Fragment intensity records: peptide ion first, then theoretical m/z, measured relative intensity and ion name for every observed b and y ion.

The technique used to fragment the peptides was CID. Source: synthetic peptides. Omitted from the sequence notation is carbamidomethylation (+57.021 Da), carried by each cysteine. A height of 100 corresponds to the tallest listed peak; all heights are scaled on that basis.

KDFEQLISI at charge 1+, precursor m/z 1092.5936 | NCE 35
- 391.198   1 b3
- 520.240   6 b4
- 648.299   7 b5
- 761.383   26 b6
- 874.467   100 b7
- 961.499   31 b8

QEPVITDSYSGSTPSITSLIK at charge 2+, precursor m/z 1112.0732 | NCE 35
- 373.281   2 y3
- 454.230   3 b4
- 460.313   4 y4
- 561.361   13 y5
- 567.314   4 b5
- 668.361   6 b6
- 674.445   3 y6
- 677.367   2 y13++
- 720.883   3 y14++
- 761.477   4 y7
- 778.396   2 y15++
- 783.388   4 b7
- 828.920   3 y16++
- 858.529   80 y8
- 870.420   6 b8
- 885.462   9 y17++
- 934.996   6 y18++
- 959.577   34 y9
- 983.523   100 y19++
- 1033.484   13 b9
- 1046.609   33 y10
- 1048.044   27 y20++
- 1103.631   53 y11
- 1120.516   3 b10
- 1177.537   11 b11
- 1190.663   56 y12
- 1264.569   10 b12
- 1353.726   26 y13
- 1365.617   12 b13
- 1440.758   35 y14
- 1549.702   1 b15
- 1555.785   21 y15
- 1656.833   48 y16
- 1662.786   4 b16
- 1769.917   17 y17
- 1963.949   3 b19
- 1966.038   8 y19

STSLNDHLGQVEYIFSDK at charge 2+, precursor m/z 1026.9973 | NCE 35
- 349.172   7 y3
- 463.222   2 b9++
- 496.240   28 y4
- 609.324   16 y5
- 618.273   4 b6
- 718.364   6 y12++
- 722.839   3 b13++
- 755.332   21 b7
- 772.388   26 y6
- 775.878   2 y13++
- 779.381   4 b14++
- 832.899   14 y14++
- 852.915   2 b15++
- 868.416   39 b8
- 889.441   10 y15++
- 901.430   28 y7
- 925.437   9 b9
- 932.957   25 y16++
- 953.945   3 b17++
- 983.481   2 y17++
- 1000.499   35 y8
- 1053.496   15 b10
- 1128.557   8 y9
- 1152.564   26 b11
- 1185.579   100 y10
- 1281.607   27 b12
- 1298.663   39 y11
- 1435.722   37 y12
- 1444.670   32 b13
- 1550.749   13 y13
- 1557.754   53 b14
- 1664.792   10 y14
- 1704.823   20 b15
- 1791.855   5 b16
- 1906.882   9 b17

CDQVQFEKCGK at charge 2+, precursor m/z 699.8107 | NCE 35
- 204.134   2 y2
- 276.065   15 b2
- 364.165   47 y3
- 404.123   77 b3
- 492.260   51 y4
- 498.253   4 y8++
- 503.192   42 b4
- 562.282   98 y9++
- 598.247   2 b9++
- 619.795   11 y10++
- 621.302   40 y5
- 626.758   9 b10++
- 631.250   13 b5
- 768.371   100 y6
- 778.319   9 b6
- 896.429   85 y7
- 907.361   19 b7
- 995.498   55 y8
- 1035.456   6 b8
- 1123.556   15 y9
- 1195.487   11 b9
- 1252.509   9 b10

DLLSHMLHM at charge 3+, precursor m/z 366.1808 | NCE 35
- 229.118   10 b2
- 334.654   4 y5++
- 342.202   1 b3
- 349.171   1 b6++
- 378.170   24 y6++
- 434.712   100 y7++
- 474.242   1 b8++
- 491.254   4 y8++

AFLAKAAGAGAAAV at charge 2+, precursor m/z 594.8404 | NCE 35
- 189.123   3 y2
- 219.113   4 b2
- 260.160   2 y3
- 332.197   7 b3
- 388.219   7 y5
- 403.234   7 b4
- 459.256   7 y6
- 465.264   13 b11++
- 485.788   14 y12++
- 500.782   78 b12++
- 516.278   30 y7
- 531.329   7 b5
- 536.301   100 b13++
- 587.315   4 y8
- 602.366   6 b6
- 658.352   6 y9
- 673.403   39 b7
- 730.425   13 b8
- 786.447   8 y10
- 801.462   21 b9
- 857.484   11 y11
- 858.483   7 b10
- 929.520   12 b11
- 970.568   5 y12
- 1000.557   21 b12
- 1071.595   3 b13

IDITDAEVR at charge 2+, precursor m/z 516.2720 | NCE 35
- 175.119   3 y1
- 229.118   43 b2
- 274.187   9 y2
- 342.202   20 b3
- 402.217   25 y7++
- 403.230   13 y3
- 443.250   18 b4
- 474.267   20 y4
- 558.277   11 b5
- 589.294   50 y5
- 629.314   5 b6
- 690.342   100 y6
- 758.357   6 b7
- 803.426   88 y7
- 857.425   6 b8
- 918.453   16 y8

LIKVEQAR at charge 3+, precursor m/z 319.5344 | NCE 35
- 175.119   1 y1
- 227.175   8 b2
- 246.156   3 y2
- 292.194   2 b5++
- 301.666   1 y5++
- 365.714   100 y6++
- 374.215   3 y3
- 422.256   76 y7++
- 503.257   2 y4
- 602.326   3 y5

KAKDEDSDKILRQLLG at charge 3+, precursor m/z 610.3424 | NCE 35
- 189.123   4 y2
- 200.139   3 b2
- 328.234   4 b3
- 406.771   4 y7++
- 430.266   3 y4
- 443.261   5 b4
- 445.199   6 b8++
- 470.819   22 y8++
- 509.246   21 b9++
- 528.332   4 y9++
- 565.788   40 b10++
- 571.848   35 y10++
- 572.304   38 b5
- 586.367   24 y5
- 622.330   8 b11++
- 629.362   9 y11++
- 687.331   32 b6
- 693.883   19 y12++
- 699.451   59 y6
- 700.381   35 b12++
- 751.396   27 y13++
- 764.410   21 b13++
- 774.363   4 b7
- 812.535   65 y7
- 815.444   23 y14++
- 820.952   82 b14++
- 850.963   100 y15++
- 877.494   3 b15++
- 889.390   29 b8
- 940.630   4 y8
- 1017.485   5 b9
- 1142.689   3 y10

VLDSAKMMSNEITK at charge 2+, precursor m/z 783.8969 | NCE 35
- 248.160   13 y2
- 328.187   7 b3
- 361.245   7 y3
- 486.256   13 b5
- 539.257   13 b10++
- 541.273   13 y9++
- 603.778   13 b11++
- 604.330   20 y5
- 614.351   13 b6
- 620.307   60 y11++
- 677.821   73 y12++
- 691.362   33 y6
- 710.844   7 b13++
- 734.363   27 y13++
- 745.391   33 b7
- 822.403   60 y7
- 876.432   20 b8
- 953.443   100 y8
- 1081.538   53 y9
- 1152.575   13 y10
- 1206.549   27 b11
- 1239.607   13 y11
- 1319.633   20 b12
- 1354.634   13 y12
- 1420.681   13 b13

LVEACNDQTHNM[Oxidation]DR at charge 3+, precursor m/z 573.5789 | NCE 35
- 213.160   7 b2
- 342.202   2 b3
- 413.239   1 b4
- 516.712   1 y8++
- 653.749   9 y10++
- 689.267   19 y11++
- 753.788   100 y12++
- 803.323   4 y13++

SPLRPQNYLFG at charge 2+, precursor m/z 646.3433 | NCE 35
- 223.108   8 y2
- 336.192   2 y3
- 454.277   6 b4
- 478.751   6 b8++
- 535.293   46 b9++
- 608.827   100 b10++
- 679.389   2 b6
- 793.432   3 b7
- 838.409   5 y7
- 956.495   7 b8
- 1069.579   31 b9

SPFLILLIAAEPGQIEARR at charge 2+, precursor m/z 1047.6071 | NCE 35
- 332.160   2 b3
- 402.257   8 y3
- 445.245   6 b4
- 528.283   2 y9++
- 531.300   3 y4
- 558.329   13 b5
- 599.320   2 y11++
- 644.384   4 y5
- 655.862   4 y12++
- 671.413   38 b6
- 712.404   8 y13++
- 768.946   7 y14++
- 772.442   3 y6
- 784.497   28 b7
- 825.489   6 y15++
- 829.464   4 y7
- 882.031   15 y16++
- 897.581   19 b8
- 926.517   100 y8
- 955.565   14 y17++
- 960.551   4 b18++
- 968.618   18 b9
- 1004.091   12 y18++
- 1039.655   15 b10
- 1055.559   7 y9
- 1126.596   16 y10
- 1168.698   10 b11
- 1197.633   15 y11
- 1265.750   1 b12
- 1310.718   15 y12
- 1322.772   2 b13
- 1423.802   8 y13
- 1450.830   4 b14
- 1536.886   6 y14
- 1649.970   2 y15
- 1692.957   3 b16
- 1920.095   12 b18

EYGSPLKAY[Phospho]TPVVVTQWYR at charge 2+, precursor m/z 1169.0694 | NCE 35
- 338.182   2 y2
- 524.262   15 y3
- 647.304   1 b6
- 652.320   13 y4
- 753.368   52 y5
- 775.398   1 b7
- 846.436   38 b8
- 852.436   50 y6
- 902.463   8 y14++
- 907.442   1 b16++
- 950.990   53 y15++
- 951.505   100 y7
- 994.506   23 y16++
- 1000.482   2 b17++
- 1023.016   48 y17++
- 1050.573   5 y8
- 1089.465   6 b9
- 1104.548   25 y18++
- 1147.626   56 y9
- 1190.513   3 b10
- 1248.674   17 y10
- 1386.634   8 b12
- 1485.703   6 b13
- 1491.703   21 y11
- 1562.740   55 y12
- 1584.771   4 b14
- 1690.835   17 y13